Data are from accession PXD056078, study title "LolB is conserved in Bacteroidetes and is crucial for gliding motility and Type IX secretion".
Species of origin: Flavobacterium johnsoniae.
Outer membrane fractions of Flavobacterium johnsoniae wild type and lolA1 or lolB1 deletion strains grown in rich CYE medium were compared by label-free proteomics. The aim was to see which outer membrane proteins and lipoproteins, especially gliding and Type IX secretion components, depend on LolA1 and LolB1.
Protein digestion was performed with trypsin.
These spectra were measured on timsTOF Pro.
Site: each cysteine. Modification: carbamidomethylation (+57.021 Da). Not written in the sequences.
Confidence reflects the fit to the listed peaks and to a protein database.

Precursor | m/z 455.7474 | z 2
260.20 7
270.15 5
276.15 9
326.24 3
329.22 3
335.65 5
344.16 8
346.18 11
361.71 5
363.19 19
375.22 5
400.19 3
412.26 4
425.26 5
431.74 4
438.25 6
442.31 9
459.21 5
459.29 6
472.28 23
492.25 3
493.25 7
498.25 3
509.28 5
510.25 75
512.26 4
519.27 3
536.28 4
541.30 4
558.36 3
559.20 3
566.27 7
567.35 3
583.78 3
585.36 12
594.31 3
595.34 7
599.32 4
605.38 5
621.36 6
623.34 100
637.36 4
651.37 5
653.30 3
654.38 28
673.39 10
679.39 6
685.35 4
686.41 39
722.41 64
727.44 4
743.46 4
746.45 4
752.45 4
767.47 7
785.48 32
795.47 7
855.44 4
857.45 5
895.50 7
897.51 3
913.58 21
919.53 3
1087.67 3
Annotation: 276.15 [y2], 363.19 [y3], 510.25 [y4], 623.34 [y5], 722.41 [y6], 361.71 [y6++], 492.25 [y4-H2O]
Putative peptide: STVLFSEK [0.99]
Mods: none
Mass error: -0.5 ppm
Bonds covered: 5 of 7
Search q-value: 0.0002
Organism: Flavobacterium johnsoniae
Precursor neutral mass: 909.480 Da